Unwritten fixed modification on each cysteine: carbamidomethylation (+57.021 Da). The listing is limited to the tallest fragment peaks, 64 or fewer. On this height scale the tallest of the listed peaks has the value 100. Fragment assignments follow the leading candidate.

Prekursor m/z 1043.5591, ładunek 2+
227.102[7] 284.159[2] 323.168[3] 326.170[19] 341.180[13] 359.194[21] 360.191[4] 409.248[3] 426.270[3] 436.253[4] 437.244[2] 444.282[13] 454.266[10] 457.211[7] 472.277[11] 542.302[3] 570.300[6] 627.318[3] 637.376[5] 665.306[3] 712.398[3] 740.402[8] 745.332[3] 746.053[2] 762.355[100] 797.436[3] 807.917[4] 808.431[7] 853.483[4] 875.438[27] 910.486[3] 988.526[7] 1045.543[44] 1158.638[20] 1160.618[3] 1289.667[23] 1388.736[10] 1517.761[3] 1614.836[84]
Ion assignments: 665.306 y(7); 762.355 y(8); 875.438 y(9); 988.526 y(10); 1045.543 y(11); 1158.638 y(12); 1289.667 y(13); 1388.736 y(14); 1517.761 y(15); 1614.836 y(16); 807.917 y(16)++; 359.194 b(4); 472.277 b(5); 797.436 b(8); 745.332 y(8)-NH3; 284.159 b(3)-H2O; 341.180 b(4)-H2O; 454.266 b(5)-H2O; 444.282 a(5); 227.102 internal-PE; 326.170 internal-PEV; 457.211 internal-PEVM; 627.318 internal-PEVMLG
Peptide call: TSLGLPEVMLGLLPGSGGTMR (99%)
PTMs: none | Chemical formula: C90H156N24O28S2 | Calculated mass: 2085.0962 Da | Precursor error: +3.6 ppm | Explained intensity: 87% | Bond coverage: 11 of 20 | Protein's organism: Nezara viridula | Neutral mass: 2085.104 Da | Stretches of unproven order: T1-G4, G15-R21

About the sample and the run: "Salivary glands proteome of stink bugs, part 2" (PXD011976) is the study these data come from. This one is from Nezara viridula. Experimental condition: material: salivary glands; sex and stage: mature female; extract: soluble protein extract, trypsin digest. The protein sample was treated with trypsin for digestion. Instrument: Q Exactive Plus.